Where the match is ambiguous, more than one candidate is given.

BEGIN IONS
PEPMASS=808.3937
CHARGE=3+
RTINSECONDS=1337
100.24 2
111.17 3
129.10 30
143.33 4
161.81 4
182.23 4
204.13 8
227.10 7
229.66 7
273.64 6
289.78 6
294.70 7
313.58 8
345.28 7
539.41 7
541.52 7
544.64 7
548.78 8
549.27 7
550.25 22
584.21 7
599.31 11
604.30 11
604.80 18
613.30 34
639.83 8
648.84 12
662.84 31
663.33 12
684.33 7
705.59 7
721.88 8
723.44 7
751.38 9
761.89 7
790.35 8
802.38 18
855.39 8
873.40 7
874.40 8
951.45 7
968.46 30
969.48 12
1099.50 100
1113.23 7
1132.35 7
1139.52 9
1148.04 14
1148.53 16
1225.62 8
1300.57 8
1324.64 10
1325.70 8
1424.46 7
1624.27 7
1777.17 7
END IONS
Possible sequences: {"KPAEEENGLKEVPEASGPQNDGK": "90%"}
Chemical formula: C101H163N29O40 | Calculated monoisotopic mass: 2422.1612 Da | Precursor error: -0.8 ppm | Cleavages seen: 10 of 22 | Neutral mass: 2422.159 Da | Stretches of unproven order: P2-E6, N7-G8, P13-E14, S16-D21, G22-K23
Labelled peaks: 129.10 [y_1-H2O]; 204.13 [y_2]; 227.10 [internal PE]; 548.78 [b_10++]; 550.25 [y_11++]; 604.30 [b_11-H2O++]; 604.80 [b_11-NH3++]; 613.30 [b_11++]; 662.84 [b_12++]; 684.33 [b_6]; 802.38 [y_8]; 855.39 [b_8]; 873.40 [y_9]; 874.40 [y_9 isotope]; 951.45 [b_9-NH3]; 968.46 [b_9]; 1099.50 [y_11]; 1139.52 [y_22-NH3++]; 1148.04 [y_22++]; 1225.62 [b_11]

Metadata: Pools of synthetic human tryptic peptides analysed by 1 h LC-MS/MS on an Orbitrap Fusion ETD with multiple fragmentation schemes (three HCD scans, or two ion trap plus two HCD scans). Experimental condition: run type: standard. The spectra were recorded with HCD fragmentation. Origin: chemical peptide synthesis.